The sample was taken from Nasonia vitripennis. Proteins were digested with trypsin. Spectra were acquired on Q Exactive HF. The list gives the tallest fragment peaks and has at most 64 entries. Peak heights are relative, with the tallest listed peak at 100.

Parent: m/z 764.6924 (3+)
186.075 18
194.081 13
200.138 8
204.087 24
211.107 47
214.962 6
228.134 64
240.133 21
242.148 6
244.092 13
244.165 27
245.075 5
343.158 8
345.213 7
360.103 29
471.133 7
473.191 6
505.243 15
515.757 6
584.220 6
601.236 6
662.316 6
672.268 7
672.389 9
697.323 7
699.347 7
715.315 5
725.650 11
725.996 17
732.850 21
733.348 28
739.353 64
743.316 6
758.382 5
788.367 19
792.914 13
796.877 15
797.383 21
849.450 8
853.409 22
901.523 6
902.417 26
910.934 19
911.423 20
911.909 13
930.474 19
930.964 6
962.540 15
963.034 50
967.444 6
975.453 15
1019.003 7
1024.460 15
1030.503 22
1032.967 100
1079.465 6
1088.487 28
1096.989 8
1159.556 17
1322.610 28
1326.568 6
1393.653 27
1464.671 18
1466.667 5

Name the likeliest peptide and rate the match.
VQDEDLQAAYEKYPHC[+57.0215]TPK
Est. probability: 99%
Could also be: none

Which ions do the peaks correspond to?
a(2)	200.138
b(2)-17	211.107
b(2)	228.134
internal LQ	242.148
internal QD	244.092
y(2)	244.165
internal DE	245.075
b(3)	343.158
y(3)	345.213
internal DED	360.103
y(4)	505.243
y(8)^2	515.757
y(11)^2	697.323
y(12)^2	732.850
y(12)^2 iso1	733.348
y(6)	739.353
y(13)-17^2	788.367
y(13)^2	796.877
y(13)^2 iso1	797.383
y(14)^2	853.409
y(7)	902.417
y(15)^2	910.934
y(16)^2	975.453
y(17)-17^2	1024.460
y(8)	1030.503
y(17)^2	1032.967
y(18)-17^2	1088.487
y(18)^2	1096.989
y(9)	1159.556
y(10)	1322.610
y(11)	1393.653
y(12)	1464.671

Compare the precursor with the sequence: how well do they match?
The error is +1.1 ppm, given a calculated m/z of 764.6916.

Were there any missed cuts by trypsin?
Missed cleavage count: 1; located after K12.

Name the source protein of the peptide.
Asparagine synthetase [glutamine-hydrolyzing] (100113652, A0A7M7J4Y6), residues 490 to 508.